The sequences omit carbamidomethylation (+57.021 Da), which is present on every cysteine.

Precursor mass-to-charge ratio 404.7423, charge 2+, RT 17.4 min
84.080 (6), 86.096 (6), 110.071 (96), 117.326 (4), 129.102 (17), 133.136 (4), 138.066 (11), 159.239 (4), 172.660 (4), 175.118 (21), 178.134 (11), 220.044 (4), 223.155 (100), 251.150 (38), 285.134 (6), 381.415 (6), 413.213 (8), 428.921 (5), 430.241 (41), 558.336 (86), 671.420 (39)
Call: HIKPSAR
Confidence in the match: very high, 99%
Not ruled out: none close
PTMs: none; Formula: C35H61N13O9; Bond coverage: 4 of 6; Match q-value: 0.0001; Order taken from the database: P4-A6
Assigned peaks:
- 84.080: imm K-17
- 86.096: imm L/I
- 110.071: imm H
- 175.118: y1
- 223.155: a2
- 251.150: b2
- 413.213: y4-17
- 430.241: y4
- 558.336: y5
- 671.420: y6

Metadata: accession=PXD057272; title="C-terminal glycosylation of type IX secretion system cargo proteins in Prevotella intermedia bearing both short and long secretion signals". Species of origin: Prevotella intermedia ATCC 25611 = DSM 20706. Peptides were produced with trypsin as the protease. Instrument | Orbitrap Fusion Lumos.